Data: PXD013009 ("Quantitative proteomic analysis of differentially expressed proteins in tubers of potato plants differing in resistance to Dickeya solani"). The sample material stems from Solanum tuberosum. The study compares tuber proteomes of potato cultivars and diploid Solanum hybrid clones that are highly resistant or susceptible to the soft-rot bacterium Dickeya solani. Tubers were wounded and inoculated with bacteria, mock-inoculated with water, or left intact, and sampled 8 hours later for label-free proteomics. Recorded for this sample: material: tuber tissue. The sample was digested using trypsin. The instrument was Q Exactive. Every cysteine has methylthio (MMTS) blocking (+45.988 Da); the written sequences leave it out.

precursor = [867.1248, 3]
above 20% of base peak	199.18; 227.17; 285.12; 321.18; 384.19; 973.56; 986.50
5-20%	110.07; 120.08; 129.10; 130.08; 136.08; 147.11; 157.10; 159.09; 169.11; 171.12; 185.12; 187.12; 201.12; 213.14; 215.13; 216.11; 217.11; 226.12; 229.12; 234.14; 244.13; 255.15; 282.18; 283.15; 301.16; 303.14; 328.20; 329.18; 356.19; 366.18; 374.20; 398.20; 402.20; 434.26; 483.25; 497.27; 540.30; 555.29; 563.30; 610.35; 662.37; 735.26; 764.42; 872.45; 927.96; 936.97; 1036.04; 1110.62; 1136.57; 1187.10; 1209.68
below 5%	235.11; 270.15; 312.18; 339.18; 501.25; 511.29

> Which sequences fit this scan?
ILTGGSVVESEGNFVHPTIVEISSK [99%]

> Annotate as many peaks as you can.
110.07 (immonium H), 120.08 (immonium F), 147.11 (y1), 227.17 (b2), 229.12 (int(VE)), 234.14 (y2), 244.13 (int(GSV)), 321.18 (y3), 329.18 (int(LTGG)), 434.26 (y4), 540.30 (int(PTIVE)), 563.30 (y5), 610.35 (b7-H2O), 662.37 (y6), 764.42 (y14 2+), 872.45 (y16 2+), 927.96 (y17-H2O 2+), 936.97 (y17 2+), 973.56 (y9), 986.50 (y18 2+), 1036.04 (y19 2+), 1110.62 (y10), 1136.57 (y22 2+), 1187.10 (y23 2+), 1209.68 (y11)

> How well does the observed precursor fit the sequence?
Theory gives m/z 867.1253; the error is then -0.6 ppm.

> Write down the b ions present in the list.
b2.

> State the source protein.
aldehyde dehydrogenase (NAD(+)) (KY290_019320, A0ABQ7VGP3), residues 366 to 390; the same sequence is also encoded elsewhere (other genes: 1).